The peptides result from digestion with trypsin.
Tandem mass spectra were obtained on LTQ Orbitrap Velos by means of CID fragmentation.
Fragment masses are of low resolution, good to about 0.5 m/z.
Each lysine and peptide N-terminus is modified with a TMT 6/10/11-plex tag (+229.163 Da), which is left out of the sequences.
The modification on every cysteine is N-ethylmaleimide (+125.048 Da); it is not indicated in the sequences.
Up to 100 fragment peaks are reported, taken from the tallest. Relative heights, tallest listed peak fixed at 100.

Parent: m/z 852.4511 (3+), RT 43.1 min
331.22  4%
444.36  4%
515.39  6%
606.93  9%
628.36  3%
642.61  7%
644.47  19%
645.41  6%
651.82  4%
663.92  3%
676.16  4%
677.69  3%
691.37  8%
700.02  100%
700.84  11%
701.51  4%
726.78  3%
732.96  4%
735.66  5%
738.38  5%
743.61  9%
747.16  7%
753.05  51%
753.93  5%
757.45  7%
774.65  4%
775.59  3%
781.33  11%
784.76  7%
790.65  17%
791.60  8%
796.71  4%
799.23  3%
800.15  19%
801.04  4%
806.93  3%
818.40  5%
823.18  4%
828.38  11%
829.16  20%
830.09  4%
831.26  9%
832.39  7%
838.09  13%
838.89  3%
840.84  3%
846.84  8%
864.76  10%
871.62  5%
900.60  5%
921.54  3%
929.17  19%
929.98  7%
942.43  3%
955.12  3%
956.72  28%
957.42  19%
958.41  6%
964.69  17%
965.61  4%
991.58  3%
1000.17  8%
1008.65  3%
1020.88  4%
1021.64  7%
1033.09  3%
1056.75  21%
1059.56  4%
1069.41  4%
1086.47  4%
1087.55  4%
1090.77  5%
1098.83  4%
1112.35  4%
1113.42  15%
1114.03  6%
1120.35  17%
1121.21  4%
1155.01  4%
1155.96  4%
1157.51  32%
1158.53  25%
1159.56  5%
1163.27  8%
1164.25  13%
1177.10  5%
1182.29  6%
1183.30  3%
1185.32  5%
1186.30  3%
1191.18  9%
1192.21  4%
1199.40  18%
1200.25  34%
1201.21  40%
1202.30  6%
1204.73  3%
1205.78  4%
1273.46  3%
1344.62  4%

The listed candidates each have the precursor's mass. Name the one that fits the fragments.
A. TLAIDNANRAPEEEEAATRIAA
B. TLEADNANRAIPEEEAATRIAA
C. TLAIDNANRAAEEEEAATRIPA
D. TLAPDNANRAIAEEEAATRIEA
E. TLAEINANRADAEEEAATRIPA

(E)

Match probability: 99%
Annotation: b1 at 331.22, b2 at 444.36, b3 at 515.39, b9^2 at 606.93, y6 at 628.36, b11-NH3^2 or b11-H2O^2 at 691.37, b11^2 at 700.02, b19^3 at 753.05, b5 at 757.45, b13^2 at 800.15, y8 at 828.38, b14^2 at 864.76, b15^2 at 929.17, b7 at 942.43, y18^2 at 956.72, y9 at 957.42, y9 iso1 at 958.41, b16^2 at 964.69, b17^2 at 1000.17, y20^2 at 1056.75, y10-NH3 at 1069.41, y10 at 1086.47, y21^2 at 1113.42, y11 at 1157.51, y11 iso1 at 1158.53